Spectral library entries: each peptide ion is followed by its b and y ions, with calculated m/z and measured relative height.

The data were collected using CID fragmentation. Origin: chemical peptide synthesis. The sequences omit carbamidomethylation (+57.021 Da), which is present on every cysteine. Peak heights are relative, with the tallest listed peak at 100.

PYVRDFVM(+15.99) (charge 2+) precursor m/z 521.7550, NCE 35
<pre>
166.053:31 y1
258.650:1 b4²⁺
261.123:16 b2
265.122:10 y2
316.164:1 b5²⁺
360.192:4 b3
389.698:9 b6²⁺
391.697:4 y6²⁺
412.190:8 y3
439.232:23 b7²⁺
473.229:2 y7²⁺
516.293:4 b4
631.320:19 b5
683.318:13 y5
778.388:26 b6
782.387:43 y6
877.457:100 b7
945.450:11 y7
</pre>

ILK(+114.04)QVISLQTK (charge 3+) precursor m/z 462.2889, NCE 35
<pre>
227.175:7 b2
248.160:2 y2
288.671:7 y5²⁺
299.190:4 b4²⁺
345.213:15 y6²⁺
348.724:18 b5²⁺
376.219:6 y3
394.747:4 y7²⁺
405.266:79 b6²⁺
448.782:7 b7²⁺
469.313:2 b3
489.303:12 y4
505.324:1 b8²⁺
569.353:2 b9²⁺
576.335:100 y5
579.846:20 y9²⁺
597.372:6 b4
619.877:2 b10²⁺
636.388:6 y10²⁺
689.419:21 y6
696.440:27 b5
788.488:2 y7
809.524:3 b6
</pre>

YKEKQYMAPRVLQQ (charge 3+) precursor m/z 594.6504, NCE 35
<pre>
275.135:3 y2
292.166:4 b2
370.724:7 y6²⁺
406.243:2 y7²⁺
420.716:3 b6²⁺
421.208:3 b3
471.763:2 y8²⁺
486.236:18 b7²⁺
487.287:3 y4
521.755:35 b8²⁺
549.303:2 b4
553.295:1 y9²⁺
570.281:2 b9²⁺
648.332:4 b10²⁺
677.362:2 b5
681.372:2 y11²⁺
697.866:10 b11²⁺
740.441:34 y6
745.893:17 y12²⁺
754.408:60 b12²⁺
809.940:5 y13²⁺
811.478:10 y7
818.437:100 b13²⁺
840.425:4 b6
942.519:2 y8
971.466:2 b7
1042.503:9 b8
</pre>

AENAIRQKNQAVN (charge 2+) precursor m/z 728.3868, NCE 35
<pre>
315.130:6 b3
386.167:19 b4
456.257:2 b8²⁺
499.251:15 b5
571.325:4 y10²⁺
577.307:4 b10²⁺
612.826:19 b11²⁺
628.347:19 y11²⁺
655.352:29 b6
662.360:100 b12²⁺
692.868:12 y12²⁺
783.411:29 b7
801.421:15 y7
911.506:38 b8
957.522:17 y8
1025.549:4 b9
1070.607:4 y9
1141.644:2 y10
1153.607:6 b10
</pre>

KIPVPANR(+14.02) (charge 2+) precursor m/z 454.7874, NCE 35
<pre>
242.186:18 b2
334.198:17 y6²⁺
390.740:27 y7²⁺
438.307:4 b4
471.267:13 y4
667.389:100 y6
780.473:8 y7
</pre>

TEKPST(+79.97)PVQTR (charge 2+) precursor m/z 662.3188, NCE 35
<pre>
231.098:4 b2
276.167:4 y2
359.193:12 b3
391.184:1 y6²⁺
404.225:9 y3
434.700:1 y7²⁺
456.245:2 b4
460.710:1 b8²⁺
483.226:5 y8²⁺
503.294:1 y4
524.739:1 b9²⁺
543.277:3 b5
547.274:70 y9²⁺
575.263:1 b10²⁺
600.346:98 y5
611.795:4 y10²⁺
724.291:3 b6
781.360:4 y6
868.392:20 y7
920.412:3 b8
965.445:100 y8
1048.471:3 b9
1093.540:2 y9
</pre>

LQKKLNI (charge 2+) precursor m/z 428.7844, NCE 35
<pre>
132.102:4 y1
242.150:12 b2
244.166:2 y4²⁺
246.145:2 y2
308.213:1 y5²⁺
359.229:1 y3
363.237:58 b6²⁺
370.245:6 b3
372.242:100 y6²⁺
487.324:6 y4
498.340:2 b4
611.424:5 b5
615.419:38 y5
725.467:17 b6
743.477:6 y6
</pre>

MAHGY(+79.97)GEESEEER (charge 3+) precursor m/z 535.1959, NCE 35
<pre>
175.119:8 y1
199.086:3 b4²⁺
217.106:7 y3²⁺
281.627:1 y4²⁺
304.162:18 y2
325.143:26 y5²⁺
340.144:2 b3
349.112:3 b6²⁺
389.664:25 y6²⁺
397.165:4 b4
413.633:33 b7²⁺
433.204:56 y3
454.186:8 y7²⁺
478.154:100 b8²⁺
482.696:2 y8²⁺
521.670:39 b9²⁺
562.247:38 y4
586.192:32 b10²⁺
604.211:2 y9²⁺
632.722:5 y10²⁺
640.195:7 b5
649.279:74 y5
650.713:26 b11²⁺
697.216:8 b6
701.251:4 y11²⁺
715.234:7 b12²⁺
736.770:5 y12²⁺
778.321:13 y6
826.259:33 b7
955.302:18 b8
1042.334:3 b9
</pre>

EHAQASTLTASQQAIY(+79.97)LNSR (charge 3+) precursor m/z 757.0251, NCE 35
<pre>
245.143:2 y4²⁺
262.151:8 y2
267.109:3 b2
269.124:3 b5²⁺
312.640:4 b6²⁺
338.146:4 b3
363.164:2 b7²⁺
366.657:2 y5²⁺
376.194:18 y3
419.706:2 b8²⁺
423.199:12 y6²⁺
458.718:11 y7²⁺
466.204:4 b4
470.230:4 b9²⁺
489.278:29 y4
505.749:4 b10²⁺
522.747:11 y8²⁺
537.242:7 b5
549.265:8 b11²⁺
586.777:17 y9²⁺
613.294:16 b12²⁺
624.274:13 b6
630.293:40 y10²⁺
665.811:19 y11²⁺
677.323:56 b13²⁺
712.842:49 b14²⁺
716.335:57 y12²⁺
725.321:21 b7
732.308:100 y5
769.384:17 b15²⁺
772.877:6 y13²⁺
823.401:7 y14²⁺
838.405:16 b8
845.392:74 y6
866.917:24 y15²⁺
890.899:43 b16²⁺
902.435:4 y16²⁺
916.429:64 y7
939.453:15 b9
947.441:28 b17²⁺
966.465:3 y17²⁺
1001.983:2 y18²⁺
1004.462:34 b18²⁺
1010.490:18 b10
1044.487:17 y8
1047.978:28 b19²⁺
1070.513:24 y19²⁺
1097.522:12 b11
1172.546:4 y9
1225.581:7 b12
1259.578:8 y10
1330.615:2 y11
1353.639:5 b13
1424.676:4 b14
</pre>

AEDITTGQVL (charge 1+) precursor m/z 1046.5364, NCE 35
<pre>
517.298:3 y5
530.246:2 b5
618.346:7 y6
631.293:4 b6
688.315:4 b7
731.430:2 y7
816.373:26 b8
846.457:3 y8
915.442:100 b9
</pre>

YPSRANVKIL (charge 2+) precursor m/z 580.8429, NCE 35
<pre>
245.186:4 y2
373.281:2 y3
450.785:2 y8²⁺
458.754:23 b8²⁺
499.311:3 y9²⁺
515.296:100 b9²⁺
689.337:2 b6
788.405:13 b7
900.562:2 y8
916.500:14 b8
</pre>

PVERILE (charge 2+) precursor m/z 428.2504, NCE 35
<pre>
148.060:13 y1
197.128:20 b2
241.640:2 b4²⁺
261.145:9 y2
298.182:12 b5²⁺
326.171:4 b3
354.724:65 b6²⁺
379.724:2 y6²⁺
482.272:5 b4
530.330:9 y4
595.356:19 b5
659.372:100 y5
708.440:33 b6
758.441:23 y6
</pre>

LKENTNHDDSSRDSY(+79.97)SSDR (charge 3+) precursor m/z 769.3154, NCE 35
<pre>
242.186:6 b2
243.140:1 b4²⁺
354.123:1 y5²⁺
371.229:5 b3
377.178:2 y3
464.210:2 y4
485.272:1 b4
533.203:3 y8²⁺
576.719:6 y9²⁺
620.236:100 y10²⁺
621.273:8 b11²⁺
677.749:52 y11²⁺
699.324:6 b12²⁺
700.362:10 b6
707.240:4 y5
735.262:22 y12²⁺
756.837:10 b13²⁺
794.272:22 y6
803.792:14 y13²⁺
837.421:6 b7
860.813:21 y14²⁺
909.299:12 y7
911.337:34 y15²⁺
921.868:3 b15²⁺
952.448:24 b8
965.384:3 b16²⁺
968.359:50 y16²⁺
1008.900:5 b17²⁺
1032.880:45 y17²⁺
1065.400:2 y8
1066.414:56 b18²⁺
1067.475:41 b9
1152.432:1 y9
1239.464:5 y10
1241.539:1 b11
1354.491:6 y11
</pre>